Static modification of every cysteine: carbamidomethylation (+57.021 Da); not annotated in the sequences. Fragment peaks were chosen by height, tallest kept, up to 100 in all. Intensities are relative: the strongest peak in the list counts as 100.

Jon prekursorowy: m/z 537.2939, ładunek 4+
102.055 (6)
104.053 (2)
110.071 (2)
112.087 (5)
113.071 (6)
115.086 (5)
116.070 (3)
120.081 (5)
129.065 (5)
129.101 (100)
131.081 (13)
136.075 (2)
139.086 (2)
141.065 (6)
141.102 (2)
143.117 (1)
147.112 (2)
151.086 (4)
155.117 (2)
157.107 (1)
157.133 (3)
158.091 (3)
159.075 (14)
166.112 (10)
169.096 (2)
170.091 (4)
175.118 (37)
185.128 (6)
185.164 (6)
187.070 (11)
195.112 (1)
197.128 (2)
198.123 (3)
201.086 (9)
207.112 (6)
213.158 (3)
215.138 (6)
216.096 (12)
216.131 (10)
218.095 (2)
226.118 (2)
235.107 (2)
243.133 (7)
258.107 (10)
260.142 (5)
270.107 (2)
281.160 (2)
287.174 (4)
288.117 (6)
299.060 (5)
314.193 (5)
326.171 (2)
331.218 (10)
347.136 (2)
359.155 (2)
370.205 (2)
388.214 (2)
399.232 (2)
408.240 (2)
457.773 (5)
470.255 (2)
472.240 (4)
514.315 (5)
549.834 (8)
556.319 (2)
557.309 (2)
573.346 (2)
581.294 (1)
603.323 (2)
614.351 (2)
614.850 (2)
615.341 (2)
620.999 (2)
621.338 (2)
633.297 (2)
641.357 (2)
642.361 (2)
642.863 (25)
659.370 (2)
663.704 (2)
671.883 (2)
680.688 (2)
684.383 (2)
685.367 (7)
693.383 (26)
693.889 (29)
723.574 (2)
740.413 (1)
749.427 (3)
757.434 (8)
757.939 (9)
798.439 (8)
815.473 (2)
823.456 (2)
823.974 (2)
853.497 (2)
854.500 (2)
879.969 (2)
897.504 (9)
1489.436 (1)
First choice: ASKTNMKTGEALVIELERR
Confidence: firm, 99%
Formula: C90H160N28O30S | Monoisotopic mass: 2145.1576 Da | Cleavages seen: 14 of 18 | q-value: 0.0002 | Organism: Streptomyces coelicolor
Peak assignments: {"102.06": "Imm-E", "104.05": "Imm-M", "112.09": "Imm-R-NH3", "131.08": "a(2)", "141.07": "b(2)-H2O", "157.11": "y(1)-H2O", "158.09": "y(1)-NH3", "159.08": "b(2)", "166.11": "y(2)²⁺", "175.12": "y(1)", "258.11": "internal-GEA", "270.11": "internal-TGE-H2O", "287.17": "b(3)", "288.12": "internal-TGE", "314.19": "y(2)-NH3", "331.22": "y(2)", "347.14": "internal-TNM", "359.16": "internal-TGEA", "370.21": "b(4)-H2O", "388.21": "b(4)", "399.23": "y(6)-H2O²⁺", "408.24": "y(6)²⁺", "457.77": "y(7)²⁺", "514.32": "y(8)²⁺", "549.83": "y(9)²⁺", "556.32": "y(4)-NH3", "573.35": "y(4)", "614.35": "y(10)²⁺", "614.85": "y(10)²⁺ 13C", "633.30": "b(6)", "642.86": "y(11)²⁺", "684.38": "y(5)-H2O", "685.37": "y(5)-NH3", "693.38": "y(12)²⁺", "693.89": "y(12)²⁺ 13C", "757.43": "y(13)²⁺", "757.94": "y(13)²⁺ 13C", "798.44": "y(6)-NH3", "815.47": "y(6)", "879.97": "y(15)²⁺", "897.50": "y(7)-NH3"}

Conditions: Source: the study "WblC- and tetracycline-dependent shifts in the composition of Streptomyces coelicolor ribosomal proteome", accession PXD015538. Source species: Streptomyces coelicolor A3(2). Sample details: strain: A3(2); material: 70S ribosome fraction; genotype: wild type; treatment: untreated. The digesting enzyme was trypsin. Note that the data were acquired on Q Exactive with HCD fragmentation.